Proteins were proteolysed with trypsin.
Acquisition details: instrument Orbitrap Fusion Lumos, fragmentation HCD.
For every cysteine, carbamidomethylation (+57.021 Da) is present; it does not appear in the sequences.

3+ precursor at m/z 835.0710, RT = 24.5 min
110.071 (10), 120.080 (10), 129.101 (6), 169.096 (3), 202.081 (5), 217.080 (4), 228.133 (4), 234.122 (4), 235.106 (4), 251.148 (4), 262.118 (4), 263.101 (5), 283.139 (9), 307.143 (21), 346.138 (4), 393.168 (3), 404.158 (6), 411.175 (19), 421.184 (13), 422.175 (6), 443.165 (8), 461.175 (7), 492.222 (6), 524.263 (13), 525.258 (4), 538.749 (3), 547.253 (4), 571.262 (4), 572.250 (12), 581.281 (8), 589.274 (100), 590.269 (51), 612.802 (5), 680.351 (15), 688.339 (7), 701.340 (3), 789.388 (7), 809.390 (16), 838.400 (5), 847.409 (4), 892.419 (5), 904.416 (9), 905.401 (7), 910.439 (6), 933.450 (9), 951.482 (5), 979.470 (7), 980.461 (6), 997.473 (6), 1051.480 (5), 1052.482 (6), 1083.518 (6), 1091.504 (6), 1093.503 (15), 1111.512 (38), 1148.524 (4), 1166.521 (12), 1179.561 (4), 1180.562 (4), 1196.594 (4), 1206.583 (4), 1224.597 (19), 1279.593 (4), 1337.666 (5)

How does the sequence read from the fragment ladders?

Precursor neutral mass is 2502.191 Da (m/z 835.0710, charge state 3+).

y series, read from the C-terminus, beginning at water plus a proton (19.018):
y2 307.143: +288.125 = perhaps C(+57.02) + K (order unknown)
y3 421.184: +114.041 = N
y4 492.222: +71.038 = A
y5 589.274: +97.052 = P
y6 688.339: +99.065 = V
y7 789.388: +101.049 = T
y8 904.416: +115.028 = D
y9 1051.480: +147.064 = F
y10 1166.521: +115.041 = D
y11 1279.593: +113.072 = L/I
MH+ exceeds the last y ion by 1223.61, corresponding to an unresolved gap

b series | from N-terminus | start H+ (1.007):
b? 411.175: +410.168 = an unresolved gap
b? 524.263: +113.088 = L/I
b? 581.281: +57.018 = G
b? 680.351: +99.070 = V
b? 809.390: +129.039 = E
b? 910.439: +101.049 = T
b? 997.473: +87.034 = S
b? 1111.512: +114.039 = N
b? 1224.597: +113.085 = L/I
b? 1337.666: +113.069 = L/I

Reading, N- to C-terminus: [gap 410.168]LGVETSNLLDFDTVPAN[gap 288.125] (unresolved stretches are given as masses). L is written for L/I.

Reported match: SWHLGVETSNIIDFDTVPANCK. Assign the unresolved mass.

410.168: SWH, 410.170 by calculation
288.125: C[+57.0215]K, 288.126 by calculation
Its calculated mass is 2502.185 Da, and the precursor gives 2502.191.

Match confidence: secure, 99%
Peaks accounted for:
- y2, 307.143
- y3, 421.184
- y4, 492.222
- y5, 589.274
- y6, 688.339
- y7, 789.388
- y8, 904.416
- y9, 1051.480
- y10, 1166.521
- y11, 1279.593
- b3, 411.175
- b4, 524.263
- b5, 581.281
- b6, 680.351
- b7, 809.390
- b8, 910.439
- b9, 997.473
- b10, 1111.512
- b11, 1224.597
- b11^2, 612.802
- b12, 1337.666
- y1-H2O, 129.101
- y3-NH3, 404.158
- y5-NH3, 572.250
- b3-H2O, 393.168
- b8-H2O, 892.419
- b9-H2O, 979.470
- b10-H2O, 1093.503
- b10-H2O^2, 547.253
- b11-H2O, 1206.583
- a10, 1083.518
- a11, 1196.594
- internal PA, 169.096
- internal SN, 202.081
- internal DT, 217.080
- internal NI, 228.133
- internal DF-CO, 235.106
- internal HL, 251.148
- internal DF, 263.101
- internal PAN, 283.139
- imm(H), 110.071
- imm(F), 120.080
- y9+i, 1052.482